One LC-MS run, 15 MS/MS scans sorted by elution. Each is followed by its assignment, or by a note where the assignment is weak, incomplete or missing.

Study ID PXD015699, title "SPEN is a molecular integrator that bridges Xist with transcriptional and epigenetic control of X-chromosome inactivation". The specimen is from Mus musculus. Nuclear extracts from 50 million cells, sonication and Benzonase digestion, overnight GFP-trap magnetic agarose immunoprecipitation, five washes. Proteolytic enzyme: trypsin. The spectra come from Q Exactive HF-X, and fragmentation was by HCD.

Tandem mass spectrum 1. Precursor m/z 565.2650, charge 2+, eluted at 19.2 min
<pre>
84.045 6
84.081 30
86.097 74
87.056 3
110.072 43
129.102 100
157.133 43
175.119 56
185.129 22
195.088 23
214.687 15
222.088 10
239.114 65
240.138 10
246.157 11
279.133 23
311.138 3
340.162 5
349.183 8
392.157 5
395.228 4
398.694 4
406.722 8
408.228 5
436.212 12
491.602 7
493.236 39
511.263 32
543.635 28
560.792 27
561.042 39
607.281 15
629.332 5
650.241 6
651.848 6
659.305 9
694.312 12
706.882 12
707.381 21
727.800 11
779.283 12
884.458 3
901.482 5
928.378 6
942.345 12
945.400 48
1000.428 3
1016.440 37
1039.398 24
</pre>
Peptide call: LAN[Ammonia-loss]GPSNGSSSR
Chance of being right: 70%
Precursor neutral mass: 1128.515 Da
Fragment matches:
86.097	imm(L/I)
87.056	imm(N)
157.133	a2
175.119	y1
185.129	b2
349.183	y3
493.236	y5
607.281	y6
694.312	b8
928.378	y10-NH3
945.400	y10
1016.440	y11

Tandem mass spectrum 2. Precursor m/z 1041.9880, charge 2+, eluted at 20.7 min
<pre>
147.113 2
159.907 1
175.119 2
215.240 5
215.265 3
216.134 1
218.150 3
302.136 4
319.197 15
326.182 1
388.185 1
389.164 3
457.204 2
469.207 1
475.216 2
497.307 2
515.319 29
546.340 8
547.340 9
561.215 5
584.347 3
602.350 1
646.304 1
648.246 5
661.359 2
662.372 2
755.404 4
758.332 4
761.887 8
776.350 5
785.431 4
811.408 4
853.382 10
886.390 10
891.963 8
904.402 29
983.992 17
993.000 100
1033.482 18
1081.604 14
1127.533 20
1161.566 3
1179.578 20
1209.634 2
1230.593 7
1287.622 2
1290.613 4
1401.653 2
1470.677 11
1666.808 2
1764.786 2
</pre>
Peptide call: SDVSGDSKQPTKGNS[Phospho]PVTAK
Chance of being right: 98%
Elemental formula: C82H140N25O36P; Calculated mass: 2081.9630 Da; Bonds covered: 13 of 19; Taxon: Mus musculus; Precursor neutral mass: 2081.961 Da; Order not fixed by the main ion series: S1-V3, G5-D6, P10-K12, P16-V17
Fragment matches:
147.113	y1
216.134	int. SK
218.150	y2
302.136	b3
319.197	y3
388.185	int. GDSK
389.164	b4
497.307	y5-H2O
515.319	y5
561.215	b6
584.347	y6-H3PO4
648.246	b7
755.404	y8-H3PO4
758.332	b8-H2O
761.887	y14²⁺
776.350	b8
853.382	y8
886.390	b9-H2O
891.963	y18-H3PO4²⁺
904.402	b9
993.000	precursor-H3PO4²⁺
1033.482	precursor-NH3²⁺
1081.604	y11-H3PO4
1161.566	y11-H2O
1179.578	y11
1230.593	b12
1287.622	b13
1290.613	y12-NH3
1401.653	b14
1470.677	b15-H3PO4
1666.808	b17-H3PO4
1764.786	b17

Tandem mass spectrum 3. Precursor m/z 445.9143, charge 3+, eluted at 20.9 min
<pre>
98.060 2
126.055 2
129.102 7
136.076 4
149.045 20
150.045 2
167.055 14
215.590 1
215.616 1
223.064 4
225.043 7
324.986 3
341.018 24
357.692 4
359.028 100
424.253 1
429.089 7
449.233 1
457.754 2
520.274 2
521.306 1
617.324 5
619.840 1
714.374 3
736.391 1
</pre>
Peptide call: PPPTKTPPASASGK
Chance of being right: 90%
Elemental formula: C59H98N16O19; Calculated mass: 1334.7194 Da; Bonds covered: 6 of 13; Taxon: Mus musculus; Precursor neutral mass: 1334.721 Da; Order not fixed by the main ion series: P2-K5, S10-K14
Fragment matches:
129.102	y1-H2O
357.692	y8²⁺
449.233	y5
520.274	y6
521.306	b5
617.324	y7
619.840	y13²⁺
714.374	y8

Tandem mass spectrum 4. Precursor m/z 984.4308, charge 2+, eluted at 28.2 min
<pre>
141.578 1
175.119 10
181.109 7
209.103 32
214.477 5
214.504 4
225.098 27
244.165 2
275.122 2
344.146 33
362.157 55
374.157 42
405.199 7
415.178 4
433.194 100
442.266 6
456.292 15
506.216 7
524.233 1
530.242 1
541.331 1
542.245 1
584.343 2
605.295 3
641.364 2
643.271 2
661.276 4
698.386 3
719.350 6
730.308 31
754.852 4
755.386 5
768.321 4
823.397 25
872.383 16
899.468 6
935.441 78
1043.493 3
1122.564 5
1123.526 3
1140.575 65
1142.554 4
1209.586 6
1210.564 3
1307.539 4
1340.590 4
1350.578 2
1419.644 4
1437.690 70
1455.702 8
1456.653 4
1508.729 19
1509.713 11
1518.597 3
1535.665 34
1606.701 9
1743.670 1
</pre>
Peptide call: SHHAPMS[Phospho]PGSSGGGGQPLAR
Chance of being right: 99%
Elemental formula: C77H123N28O29PS; Calculated mass: 1966.8469 Da; Bonds covered: 8 of 19; Taxon: Mus musculus; Precursor neutral mass: 1966.847 Da; Order not fixed by the main ion series: S1-H2, M6-S7, P8-S10, S11-Q16, P17-A19
Fragment matches:
175.119	y1
181.109	int. HA-CO
209.103	int. HA
225.098	b2
275.122	int. HH
344.146	b3-H2O
362.157	b3
405.199	a4
415.178	b4-H2O
433.194	b4
456.292	y4
530.242	b5
605.295	y14-H3PO4²⁺
643.271	b6-H2O
719.350	y16-H3PO4²⁺
730.308	b7-H3PO4
823.397	y18-H3PO4²⁺
872.383	y18²⁺
899.468	y10
935.441	precursor-H3PO4²⁺
1122.564	y13-H2O
1140.575	y13
1209.586	y14-H3PO4
1437.690	y16-H3PO4
1508.729	y17-H3PO4
1535.665	y16
1606.701	y17

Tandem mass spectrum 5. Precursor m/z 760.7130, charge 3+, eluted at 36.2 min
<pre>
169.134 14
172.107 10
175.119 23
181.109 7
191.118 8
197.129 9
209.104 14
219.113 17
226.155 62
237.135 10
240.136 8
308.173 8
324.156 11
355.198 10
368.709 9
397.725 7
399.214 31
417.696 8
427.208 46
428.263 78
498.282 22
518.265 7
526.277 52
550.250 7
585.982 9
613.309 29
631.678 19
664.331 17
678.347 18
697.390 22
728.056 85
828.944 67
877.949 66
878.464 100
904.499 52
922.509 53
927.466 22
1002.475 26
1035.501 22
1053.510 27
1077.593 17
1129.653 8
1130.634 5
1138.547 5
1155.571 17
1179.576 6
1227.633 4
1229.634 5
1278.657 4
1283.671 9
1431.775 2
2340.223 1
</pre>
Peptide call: FAAHVSPAQGSPKPAPAAS[Phospho]PGVR
Chance of being right: 85%
Elemental formula: C98H155N30O31P; Calculated mass: 2279.1212 Da; Bonds covered: 10 of 22; Taxon: Mus musculus; Precursor neutral mass: 2279.117 Da; Order not fixed by the main ion series: F1-A2, P7-S11, P12-K13, P14-A15, P16-S19, P20-V22
Fragment matches:
175.119	y1
181.109	int. AH-CO
191.118	a2
209.104	int. AH
219.113	b2
226.155	int. PK
237.135	int. HV
240.136	int. APA
308.173	int. AHV
355.198	int. VSPA
368.709	y8-H3PO4²⁺
399.214	a4
417.696	y8²⁺
427.208	b4
428.263	y4
498.282	a5
526.277	b5
613.309	b6
664.331	y20³⁺
728.056	precursor-H3PO4³⁺
828.944	y18-H3PO4²⁺
904.499	y10-H3PO4
927.466	y19²⁺
1002.475	y10
1035.501	b11-H2O
1053.510	b11
1129.653	y12-H3PO4
1227.633	y12
1278.657	b13

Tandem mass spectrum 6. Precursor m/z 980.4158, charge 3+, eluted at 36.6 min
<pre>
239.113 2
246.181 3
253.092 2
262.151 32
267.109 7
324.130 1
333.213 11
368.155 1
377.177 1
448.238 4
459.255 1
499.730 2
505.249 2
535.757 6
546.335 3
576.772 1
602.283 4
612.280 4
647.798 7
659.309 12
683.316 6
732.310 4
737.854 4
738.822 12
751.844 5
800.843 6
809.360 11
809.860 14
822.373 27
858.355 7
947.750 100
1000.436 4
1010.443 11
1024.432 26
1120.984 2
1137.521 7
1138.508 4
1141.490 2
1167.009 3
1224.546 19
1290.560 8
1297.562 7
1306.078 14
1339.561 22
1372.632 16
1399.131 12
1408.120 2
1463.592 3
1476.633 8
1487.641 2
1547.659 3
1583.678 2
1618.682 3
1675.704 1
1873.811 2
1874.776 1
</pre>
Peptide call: HETYRGNAS[Phospho]PGAAAHDSISDYGPQDSR
Chance of being right: 98%
Elemental formula: C118H176N39O48P; Calculated mass: 2938.2268 Da; Bonds covered: 14 of 26; Taxon: Mus musculus; Precursor neutral mass: 2938.226 Da; Order not fixed by the main ion series: H1-E2, Y4-A12, S19-D20, P23-Q24, S26-R27
Fragment matches:
239.113	a2
253.092	int. HD
262.151	y2
267.109	b2
324.130	int. AHD
368.155	b3
377.177	y3
499.730	b9-H3PO4²⁺
505.249	int. PGAAAH
576.772	b11-H3PO4²⁺
602.283	y5
612.280	b12-H3PO4²⁺
647.798	b13-H3PO4²⁺
659.309	y6
683.316	b14-H3PO4²⁺
732.310	b14²⁺
738.822	y13²⁺
751.844	b15-H3PO4²⁺
800.843	b15²⁺
809.360	b16-H3PO4²⁺
809.860	y15²⁺
822.373	y7
858.355	b16²⁺
947.750	precursor-H3PO4³⁺
1010.443	b20-H3PO4²⁺
1024.432	y9
1137.521	y10
1224.546	y11
1290.560	b25-H3PO4²⁺
1339.561	y12
1463.592	b14
1476.633	y13
1547.659	y14
1618.682	y15

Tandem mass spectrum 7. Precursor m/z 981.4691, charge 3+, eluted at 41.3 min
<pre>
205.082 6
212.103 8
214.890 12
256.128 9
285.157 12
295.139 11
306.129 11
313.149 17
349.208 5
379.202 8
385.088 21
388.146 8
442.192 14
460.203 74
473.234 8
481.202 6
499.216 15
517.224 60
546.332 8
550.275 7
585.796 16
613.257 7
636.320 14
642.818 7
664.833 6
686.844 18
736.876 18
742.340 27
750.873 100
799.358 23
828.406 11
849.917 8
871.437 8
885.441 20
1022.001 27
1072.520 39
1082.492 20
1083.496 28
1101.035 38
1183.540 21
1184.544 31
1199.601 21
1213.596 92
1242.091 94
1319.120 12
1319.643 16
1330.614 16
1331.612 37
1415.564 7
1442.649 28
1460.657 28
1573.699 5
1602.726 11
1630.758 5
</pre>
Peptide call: R[Methyl]SRVEEP[Oxidation]GGTATTQPTAMAATGPQGPGTGE
Chance of being right: 40%
Precursor neutral mass: 2941.385 Da
Fragment matches:
205.082	y2
212.103	int. GPG
256.128	int. TGP
306.129	y3
313.149	int. GPGT
442.192	y5-H2O
460.203	y5
499.216	y6-H2O
517.224	y6
550.275	b10²⁺
585.796	b11²⁺
636.320	b12²⁺
686.844	b13²⁺
742.340	y8
750.873	b14²⁺
799.358	y9
849.917	b16²⁺
885.441	b17²⁺
1022.001	b20²⁺
1072.520	b21²⁺
1101.035	b22²⁺
1213.596	b24²⁺
1242.091	b25²⁺
1442.649	y16

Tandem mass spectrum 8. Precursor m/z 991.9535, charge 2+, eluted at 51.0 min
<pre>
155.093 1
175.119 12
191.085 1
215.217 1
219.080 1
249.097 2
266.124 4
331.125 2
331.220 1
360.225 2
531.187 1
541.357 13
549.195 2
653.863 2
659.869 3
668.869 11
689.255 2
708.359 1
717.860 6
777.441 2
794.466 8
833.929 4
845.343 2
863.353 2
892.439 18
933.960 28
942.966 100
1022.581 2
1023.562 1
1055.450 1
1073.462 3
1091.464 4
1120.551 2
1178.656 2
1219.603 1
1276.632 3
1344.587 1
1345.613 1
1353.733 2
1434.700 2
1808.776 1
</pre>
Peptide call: SMGTGDSAGVEVPSS[Phospho]PLRR
Chance of being right: 95%
Elemental formula: C77H132N25O32PS; Calculated mass: 1981.8929 Da; Bonds covered: 10 of 18; Taxon: Mus musculus; Precursor neutral mass: 1981.892 Da; Order not fixed by the main ion series: S1-M2, G3-D6, S7-A8, E11-V12, P13-S14, P16-L17
Fragment matches:
175.119	y1
191.085	a2
219.080	b2
331.125	int. GTGD
331.220	y2
531.187	b6-H2O
541.357	y4
549.195	b6
668.869	y13-H3PO4²⁺
689.255	b8-H2O
708.359	y5
717.860	y13²⁺
794.466	y7-H3PO4
833.929	y17-H3PO4²⁺
845.343	b10-H2O
863.353	b10
892.439	y7
942.966	precursor-H3PO4²⁺
1022.581	y9-H3PO4
1073.462	b12-H2O
1091.464	b12
1120.551	y9
1178.656	y11-H3PO4
1219.603	y10
1276.632	y11
1344.587	b15-H3PO4
1434.700	y13
1808.776	b18

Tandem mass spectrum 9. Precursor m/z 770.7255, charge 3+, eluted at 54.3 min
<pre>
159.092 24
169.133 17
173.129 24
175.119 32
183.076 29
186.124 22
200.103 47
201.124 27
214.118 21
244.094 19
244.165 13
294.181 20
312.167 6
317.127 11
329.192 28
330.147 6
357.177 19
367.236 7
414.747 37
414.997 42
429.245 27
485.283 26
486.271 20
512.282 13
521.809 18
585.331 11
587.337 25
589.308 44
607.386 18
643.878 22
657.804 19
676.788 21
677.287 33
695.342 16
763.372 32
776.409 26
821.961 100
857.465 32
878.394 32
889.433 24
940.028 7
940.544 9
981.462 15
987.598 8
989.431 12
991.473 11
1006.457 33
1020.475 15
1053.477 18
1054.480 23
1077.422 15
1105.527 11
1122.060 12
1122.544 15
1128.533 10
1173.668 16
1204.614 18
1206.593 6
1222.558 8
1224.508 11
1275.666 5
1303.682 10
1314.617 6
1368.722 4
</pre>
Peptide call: SLQGRPAFPSYVQDSSPYPGR selected as M+1
Chance of being right: 90%
Elemental formula: C103H153N29O32; Calculated mass: 2308.1236 Da; Bonds covered: 9 of 20; Taxon: Mus musculus; Precursor neutral mass: 2309.155 Da (M+1 peak); Order not fixed by the main ion series: S1-L2, Q3-F8, P9-Y11, P17-Y18, P19-G20
Fragment matches:
173.129	a2
175.119	y1
201.124	b2
312.167	y3-NH3
329.192	y3
589.308	y5
763.372	y7
857.465	b8
878.394	y8
989.431	y9-NH3
1006.457	y9
1105.527	y10
1204.614	b11
1303.682	b12

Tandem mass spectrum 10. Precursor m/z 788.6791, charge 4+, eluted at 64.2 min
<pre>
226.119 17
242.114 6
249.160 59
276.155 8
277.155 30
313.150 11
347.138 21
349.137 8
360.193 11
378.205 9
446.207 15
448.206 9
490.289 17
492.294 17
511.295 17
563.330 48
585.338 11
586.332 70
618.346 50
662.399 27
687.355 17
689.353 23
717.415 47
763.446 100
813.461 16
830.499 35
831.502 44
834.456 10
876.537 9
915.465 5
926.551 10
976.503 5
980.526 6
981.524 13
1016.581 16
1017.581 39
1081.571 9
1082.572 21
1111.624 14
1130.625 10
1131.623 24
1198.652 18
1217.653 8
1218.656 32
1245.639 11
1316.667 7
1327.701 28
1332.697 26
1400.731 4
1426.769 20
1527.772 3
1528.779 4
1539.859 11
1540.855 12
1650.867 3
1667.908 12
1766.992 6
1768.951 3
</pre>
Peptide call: no peptide assigned
Precursor neutral mass: 3150.687 Da

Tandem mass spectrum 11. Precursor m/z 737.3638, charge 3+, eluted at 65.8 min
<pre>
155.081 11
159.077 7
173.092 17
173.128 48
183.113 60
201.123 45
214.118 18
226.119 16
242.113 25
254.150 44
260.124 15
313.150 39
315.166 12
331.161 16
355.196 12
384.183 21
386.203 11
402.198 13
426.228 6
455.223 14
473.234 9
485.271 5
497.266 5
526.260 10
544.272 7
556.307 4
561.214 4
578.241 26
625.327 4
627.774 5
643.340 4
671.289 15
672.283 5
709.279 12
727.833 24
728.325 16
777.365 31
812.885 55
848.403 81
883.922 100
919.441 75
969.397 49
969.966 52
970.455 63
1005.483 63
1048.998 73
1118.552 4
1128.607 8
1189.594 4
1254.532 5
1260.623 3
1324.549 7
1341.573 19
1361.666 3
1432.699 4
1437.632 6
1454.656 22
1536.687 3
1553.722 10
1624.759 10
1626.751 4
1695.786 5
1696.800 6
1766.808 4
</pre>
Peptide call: none found
Precursor neutral mass: 2209.070 Da

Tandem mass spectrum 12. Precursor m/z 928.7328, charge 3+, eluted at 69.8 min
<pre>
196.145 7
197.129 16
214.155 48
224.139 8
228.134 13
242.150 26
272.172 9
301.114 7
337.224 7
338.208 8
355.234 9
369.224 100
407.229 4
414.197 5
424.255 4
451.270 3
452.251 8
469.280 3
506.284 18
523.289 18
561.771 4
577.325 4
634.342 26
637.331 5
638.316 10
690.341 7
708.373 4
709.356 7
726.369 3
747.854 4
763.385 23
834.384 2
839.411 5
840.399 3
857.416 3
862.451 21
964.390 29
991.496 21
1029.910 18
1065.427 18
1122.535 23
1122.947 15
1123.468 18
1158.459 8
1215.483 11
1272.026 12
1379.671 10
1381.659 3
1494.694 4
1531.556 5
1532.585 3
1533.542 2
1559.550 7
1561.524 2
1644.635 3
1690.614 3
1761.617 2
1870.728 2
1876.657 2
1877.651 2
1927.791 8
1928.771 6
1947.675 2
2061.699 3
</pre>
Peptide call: QILNADAM[Oxidation]GCCGD[Dehydrated]DSGLMEVEGAHPPR
Chance of being right: 80%
Precursor neutral mass: 2783.177 Da
Fragment matches:
214.155	a2
224.139	b2-H2O
228.134	int. LN
242.150	b2
272.172	y2
301.114	int. NAD
337.224	b3-H2O
338.208	b3-NH3
355.234	b3
369.224	y3
414.197	int. LNAD
451.270	b4-H2O
452.251	b4-NH3
469.280	b4
506.284	y4
523.289	b5-NH3
561.771	y10²⁺
577.325	y5
634.342	y6
637.331	b6-H2O
638.316	b6-NH3
690.341	y13²⁺
708.373	b7-H2O
709.356	b7-NH3
747.854	y14²⁺
763.385	y7
862.451	y8
991.496	y9
1029.910	y20²⁺
1065.427	y21²⁺
1122.535	y10
1122.947	y22²⁺
1158.459	y23²⁺
1215.483	y24²⁺
1272.026	y25²⁺
1379.671	y13
1494.694	y14
1531.556	b16-H2O
1644.635	b17-H2O

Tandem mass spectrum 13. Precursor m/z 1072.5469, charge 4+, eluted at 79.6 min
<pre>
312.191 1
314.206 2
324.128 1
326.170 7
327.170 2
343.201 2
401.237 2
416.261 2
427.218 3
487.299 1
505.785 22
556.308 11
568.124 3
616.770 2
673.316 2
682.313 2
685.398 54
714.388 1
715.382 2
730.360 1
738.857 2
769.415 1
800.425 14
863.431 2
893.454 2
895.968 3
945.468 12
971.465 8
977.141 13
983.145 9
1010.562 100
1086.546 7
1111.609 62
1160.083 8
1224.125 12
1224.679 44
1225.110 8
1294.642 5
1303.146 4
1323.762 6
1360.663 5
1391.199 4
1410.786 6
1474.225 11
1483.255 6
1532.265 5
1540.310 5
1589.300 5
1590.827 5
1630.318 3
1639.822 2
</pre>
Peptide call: SPS[Phospho]PSVRTQETILQQRPSVFQGTNGTSVITPLDPTAQLR
Chance of being right: 35%
Close rivals: S[Phospho]PSPSVRTQETILQQRPSVFQGTNGTSVITPLDPTAQLR 30%; SPSPS[Phospho]VRTQETILQQRPSVFQGTNGTSVITPLDPTAQLR 10%
These differ only in where the modification sits.
Precursor neutral mass: 4286.158 Da
Fragment matches (first sequence):
312.191	int. ITP
314.206	int. VIT
326.170	int. PLD
343.201	y6²⁺
401.237	int. TSVI
416.261	y3
427.218	int. TPLD
487.299	y4
505.785	y9²⁺
556.308	y10²⁺
616.770	b11-H2O²⁺
673.316	b12-H2O²⁺
682.313	b12²⁺
685.398	y6
738.857	b13²⁺
800.425	y7
895.968	b16-H3PO4²⁺
1010.562	y9
1086.546	b19²⁺
1111.609	y10
1160.083	b20²⁺
1224.125	b21²⁺
1224.679	y11
1294.642	b23-NH3²⁺
1303.146	b23²⁺
1323.762	y12
1410.786	y13
1483.255	b28-H3PO4²⁺
1532.265	b28²⁺
1630.318	b30-H2O²⁺

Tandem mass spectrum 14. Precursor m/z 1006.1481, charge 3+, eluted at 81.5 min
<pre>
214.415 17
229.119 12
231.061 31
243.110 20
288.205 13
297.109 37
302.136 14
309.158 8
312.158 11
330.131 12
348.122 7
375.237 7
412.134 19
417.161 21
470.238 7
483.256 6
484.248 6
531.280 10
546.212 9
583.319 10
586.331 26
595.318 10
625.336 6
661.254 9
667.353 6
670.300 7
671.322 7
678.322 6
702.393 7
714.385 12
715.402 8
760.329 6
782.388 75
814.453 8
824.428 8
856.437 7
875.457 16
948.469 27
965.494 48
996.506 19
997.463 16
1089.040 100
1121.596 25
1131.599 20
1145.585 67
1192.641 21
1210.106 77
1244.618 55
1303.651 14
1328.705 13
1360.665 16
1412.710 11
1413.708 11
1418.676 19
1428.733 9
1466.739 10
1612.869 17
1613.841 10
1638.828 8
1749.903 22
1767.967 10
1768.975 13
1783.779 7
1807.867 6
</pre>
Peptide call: no reliable match
Precursor neutral mass: 3015.422 Da

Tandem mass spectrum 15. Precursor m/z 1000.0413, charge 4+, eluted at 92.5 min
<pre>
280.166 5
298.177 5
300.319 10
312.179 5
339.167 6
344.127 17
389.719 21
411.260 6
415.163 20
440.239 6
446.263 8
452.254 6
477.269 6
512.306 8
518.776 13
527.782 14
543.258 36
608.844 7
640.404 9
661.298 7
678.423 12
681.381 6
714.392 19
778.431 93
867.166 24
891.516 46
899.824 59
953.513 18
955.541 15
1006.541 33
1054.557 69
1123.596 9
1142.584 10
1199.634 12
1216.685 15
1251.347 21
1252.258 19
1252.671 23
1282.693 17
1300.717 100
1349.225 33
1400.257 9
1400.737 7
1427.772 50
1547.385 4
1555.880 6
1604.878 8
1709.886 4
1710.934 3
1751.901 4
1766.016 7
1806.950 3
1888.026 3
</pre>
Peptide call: VFPMDAKPSLLTPPGSILISS[Phospho]PIKPNPLDLPQLQHR
Chance of being right: 60%
Close rivals: VFPMDAKPSLLTPPGSILIS[Phospho]SPIKPNPLDLPQLQHR 25%
These differ only in where the modification sits.
Taxon: Mus musculus; Precursor neutral mass: 3996.136 Da
Fragment matches (first sequence):
280.166	int. PSL-H2O
298.177	int. PSL
312.179	y2
339.167	int. PPGS
344.127	int. PMD
389.719	y6²⁺
411.260	int. PSLL
415.163	int. PMDA
440.239	y3
446.263	y7²⁺
512.306	int. PSLLT
543.258	int. PMDAK
608.844	y10²⁺
661.298	b6
681.381	y5
714.392	y12²⁺
778.431	y6
891.516	y7
899.824	y24³⁺
1006.541	y8
1123.596	y19²⁺
1199.634	b11
1216.685	y10
1282.693	b12-H2O
1300.717	b12
1349.225	y24²⁺
1427.772	y12
1555.880	y13
1604.878	y29²⁺
1766.016	y15